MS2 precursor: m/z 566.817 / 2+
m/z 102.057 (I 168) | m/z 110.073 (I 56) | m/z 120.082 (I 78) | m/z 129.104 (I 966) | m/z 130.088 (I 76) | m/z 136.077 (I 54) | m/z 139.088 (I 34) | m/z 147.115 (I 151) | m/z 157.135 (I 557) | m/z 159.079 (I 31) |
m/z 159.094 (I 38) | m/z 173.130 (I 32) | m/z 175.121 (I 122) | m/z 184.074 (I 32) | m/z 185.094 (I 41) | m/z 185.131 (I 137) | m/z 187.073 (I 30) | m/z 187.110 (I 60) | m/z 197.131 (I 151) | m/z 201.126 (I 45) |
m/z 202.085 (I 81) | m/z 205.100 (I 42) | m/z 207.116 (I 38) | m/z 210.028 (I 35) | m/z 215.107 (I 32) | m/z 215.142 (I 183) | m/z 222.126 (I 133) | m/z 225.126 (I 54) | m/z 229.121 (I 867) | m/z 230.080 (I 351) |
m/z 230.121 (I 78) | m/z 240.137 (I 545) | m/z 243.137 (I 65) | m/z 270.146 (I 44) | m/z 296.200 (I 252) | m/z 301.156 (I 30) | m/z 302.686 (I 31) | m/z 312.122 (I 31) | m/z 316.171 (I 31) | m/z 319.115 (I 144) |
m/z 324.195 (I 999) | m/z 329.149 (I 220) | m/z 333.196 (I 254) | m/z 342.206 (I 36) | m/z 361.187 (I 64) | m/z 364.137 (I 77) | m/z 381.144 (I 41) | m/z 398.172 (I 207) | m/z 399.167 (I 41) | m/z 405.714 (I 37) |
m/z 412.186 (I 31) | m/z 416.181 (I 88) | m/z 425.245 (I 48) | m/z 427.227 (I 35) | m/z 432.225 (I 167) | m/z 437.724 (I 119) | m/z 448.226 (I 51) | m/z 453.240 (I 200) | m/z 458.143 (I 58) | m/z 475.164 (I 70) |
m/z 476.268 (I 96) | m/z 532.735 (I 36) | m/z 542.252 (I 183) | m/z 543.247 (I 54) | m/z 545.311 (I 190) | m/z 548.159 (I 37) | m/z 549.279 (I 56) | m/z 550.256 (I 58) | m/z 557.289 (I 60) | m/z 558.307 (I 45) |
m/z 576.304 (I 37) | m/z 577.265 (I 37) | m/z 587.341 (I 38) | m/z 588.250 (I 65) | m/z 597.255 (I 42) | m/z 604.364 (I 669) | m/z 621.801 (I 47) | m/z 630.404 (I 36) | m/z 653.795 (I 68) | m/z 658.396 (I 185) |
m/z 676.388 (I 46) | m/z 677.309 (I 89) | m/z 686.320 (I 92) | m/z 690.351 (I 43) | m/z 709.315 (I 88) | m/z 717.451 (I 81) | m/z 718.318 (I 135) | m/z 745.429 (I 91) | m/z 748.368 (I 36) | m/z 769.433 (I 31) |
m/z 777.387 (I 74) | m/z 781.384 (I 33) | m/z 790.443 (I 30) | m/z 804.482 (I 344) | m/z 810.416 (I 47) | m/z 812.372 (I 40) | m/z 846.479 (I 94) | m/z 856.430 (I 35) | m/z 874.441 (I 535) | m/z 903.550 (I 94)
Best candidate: NDVSIPGFRK
Probability correct: 99%
Runners-up: none close
PTMs: none | Elemental formula: C50H81N15O15 | Observed mass: 1131.619 Da | Order taken from the database: N1-D2, P6-R9
Peak identities:
147.12	y1
604.36	y5
302.69	y5^2
717.45	y6
804.48	y7
903.55	y8
230.08	b2
329.15	b3
416.18	b4
129.10	y1-H2O
130.09	y1-NH3
587.34	y5-NH3
312.12	b3-NH3
398.17	b4-H2O
202.09	a2
301.16	a3
558.31	parent-NH3^2
120.08	imm(F)

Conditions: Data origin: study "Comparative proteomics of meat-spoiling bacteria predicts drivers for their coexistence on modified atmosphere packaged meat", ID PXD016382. Digestion of the proteins employed trypsin. Instrument and fragmentation method: Q Exactive HF-X, HCD.